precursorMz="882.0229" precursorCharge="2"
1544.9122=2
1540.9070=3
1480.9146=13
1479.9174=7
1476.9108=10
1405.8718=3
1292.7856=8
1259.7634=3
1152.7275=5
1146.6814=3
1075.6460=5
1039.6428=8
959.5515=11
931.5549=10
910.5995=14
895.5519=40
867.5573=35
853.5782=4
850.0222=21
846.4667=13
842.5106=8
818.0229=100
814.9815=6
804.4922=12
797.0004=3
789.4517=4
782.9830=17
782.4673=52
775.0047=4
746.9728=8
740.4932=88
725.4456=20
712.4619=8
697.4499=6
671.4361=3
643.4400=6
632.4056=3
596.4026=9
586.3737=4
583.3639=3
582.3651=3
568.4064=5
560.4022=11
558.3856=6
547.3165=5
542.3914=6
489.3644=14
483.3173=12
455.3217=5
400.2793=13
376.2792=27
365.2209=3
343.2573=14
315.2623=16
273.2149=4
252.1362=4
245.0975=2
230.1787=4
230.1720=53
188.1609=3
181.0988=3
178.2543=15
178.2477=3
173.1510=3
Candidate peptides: {"[+229.1629]-LGM[+15.9949]LEGIPM[+15.9949]ALK[+229.1629]": 0.99}
Modifications: a TMT 6/10/11-plex tag on the N-terminus, oxidation on M3, oxidation on M9 and a TMT 6/10/11-plex tag on K12; Molecular formula: C73[13C]8H141N15[15N]2O21S2; Mass error: +9.9 ppm; Intensity explained: 60%; Backbone bonds with an ion: 9 of 11; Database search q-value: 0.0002; Taxon: Desulfitobacterium hafniense
Assignments: whole tag at 230.1720 | a_1 at 315.2623 | b_1 at 343.2573 | y_1 at 376.2792 | b_2 at 400.2793 | b_3-CH4SO at 483.3173 | y_2 at 489.3644 | y_3-H2O at 542.3914 | b_3 at 547.3165 | y_3 at 560.4022 | b_4-CH4SO at 596.4026 | y_4-CH4SO at 643.4400 | b_5-CH4SO at 725.4456 | y_5-CH4SO at 740.4932 | b_6-CH4SO at 782.4673 | b_5 at 789.4517 | y_5 at 804.4922 | b_6 at 846.4667 | precursor-CH4SO++ at 850.0222 | y_6-CH4SO at 853.5782 | b_7-CH4SO at 895.5519 | y_7-CH4SO at 910.5995 | a_7 at 931.5549 | b_7 at 959.5515 | y_8-CH4SO at 1039.6428 | y_9-CH4SO at 1152.7275

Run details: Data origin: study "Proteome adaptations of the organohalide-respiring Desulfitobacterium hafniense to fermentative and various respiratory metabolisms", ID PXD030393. Sample source (organism): Desulfitobacterium hafniense DCB-2. The sample: strain: DCB-2; material: cells; extract: OFF-Gel peptide fraction; fraction: 07. Digestion: trypsin. Mass spectrometer: Orbitrap Fusion Lumos. Fragmentation method: HCD.